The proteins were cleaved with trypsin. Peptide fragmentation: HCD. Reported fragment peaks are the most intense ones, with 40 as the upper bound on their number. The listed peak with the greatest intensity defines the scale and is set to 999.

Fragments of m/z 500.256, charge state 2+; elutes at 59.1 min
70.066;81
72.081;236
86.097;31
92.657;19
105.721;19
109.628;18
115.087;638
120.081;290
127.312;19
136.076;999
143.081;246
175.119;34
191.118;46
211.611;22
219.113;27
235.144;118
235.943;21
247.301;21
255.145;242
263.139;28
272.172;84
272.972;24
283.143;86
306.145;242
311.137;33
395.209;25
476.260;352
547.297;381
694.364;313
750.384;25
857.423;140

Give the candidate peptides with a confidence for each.
(+43.01)-VYFAGFPR
Est. probability: 0.99

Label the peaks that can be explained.
70.066 imm. P | 72.081 imm. V | 115.087 a1+ | 120.081 imm. F | 136.076 imm. Y | 143.081 b1+ | 175.119 y1+ | 191.118 int(FA-CO) | 219.113 int(FA) | 255.145 y2-NH3+ | 272.172 y2+ | 283.143 int(YF-CO) | 306.145 b2+ | 311.137 int(YF) | 476.260 y4+ | 547.297 y5+ | 694.364 y6+ | 857.423 y7+

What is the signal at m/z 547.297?
The signal at m/z 547.297 is annotated y5+: the last 5 residues (AGFPR), charge 1+.